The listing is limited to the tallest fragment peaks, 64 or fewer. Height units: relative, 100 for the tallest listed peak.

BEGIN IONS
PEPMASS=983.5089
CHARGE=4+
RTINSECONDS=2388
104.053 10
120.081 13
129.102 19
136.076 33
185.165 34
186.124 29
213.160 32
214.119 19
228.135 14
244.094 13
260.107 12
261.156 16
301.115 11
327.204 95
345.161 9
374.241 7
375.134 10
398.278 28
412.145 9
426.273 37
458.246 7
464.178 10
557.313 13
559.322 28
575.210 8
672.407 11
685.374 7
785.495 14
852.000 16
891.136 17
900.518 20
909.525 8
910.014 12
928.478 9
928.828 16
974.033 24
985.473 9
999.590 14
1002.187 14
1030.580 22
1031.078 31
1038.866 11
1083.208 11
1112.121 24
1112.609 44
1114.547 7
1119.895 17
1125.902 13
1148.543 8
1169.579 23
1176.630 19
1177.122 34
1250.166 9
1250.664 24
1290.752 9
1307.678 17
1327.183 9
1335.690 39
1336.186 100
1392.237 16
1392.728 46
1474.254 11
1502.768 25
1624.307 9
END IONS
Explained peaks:
Imm-M: 104.053
Imm-F: 120.081
y1-H2O+: 129.102
Imm-Y: 136.076
a2+: 185.165
internal GK: 186.124
b2+: 213.160
internal NV: 214.119
internal LN: 228.135
internal QD: 244.094
internal MQ: 260.107
y2+: 261.156
internal DQG: 301.115
b3+: 327.204
internal NVM: 345.161
y3+: 374.241
internal MQD: 375.134
a4+: 398.278
b4+: 426.273
internal LNVM: 458.246
internal DQGY: 464.178
b5+: 557.313
y5+: 559.322
y6+: 672.407
b6+: 685.374
y7+: 785.495
y16++: 852.000
y8+: 900.518
y18++: 974.033
b9+: 985.473
y9+: 999.590
y19++: 1030.580
y19++ iso1: 1031.078
b10+: 1148.543
y21++: 1176.630
y21++ iso1: 1177.122
y22++: 1250.166
y22++ iso1: 1250.664
y11+: 1290.752
y24-NH3++: 1327.183
y24++: 1335.690
y24++ iso1: 1336.186
y25++: 1392.237
y25++ iso1: 1392.728
Ranking:
  VLNVMQDQGYIGNFEYIEDGKAGVYKVDLIGQINK [0.99]
PTMs: none; Calculated mass: 3929.9873 Da; Mass error: +4.9 ppm; Matched intensity: 76%; Bond coverage: 21 of 34; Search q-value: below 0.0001; From protein: Small ribosomal subunit protein uS8 (rps8, Q6LXD8); Residues: 37-71; Taxon: Methanococcus maripaludis; Residues the ladder does not order: V1-L2, D7-G9, G12-N13, E15-Y16, E18-D19, G20-V24, Y25-K26, G31-Q32, N34-K35

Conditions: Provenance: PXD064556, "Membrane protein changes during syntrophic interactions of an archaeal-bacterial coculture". Species listed for the study: Nitratidesulfovibrio vulgaris str. Hildenborough and Methanococcus maripaludis S2. Conditions of this sample: treatment: monoculture; material: whole cells; medium: CCMA medium, anaerobic, 37 °C; time: stationary phase. Proteolysis was carried out with trypsin. Instrument used: Orbitrap Exploris 480. Fragmentation used: HCD.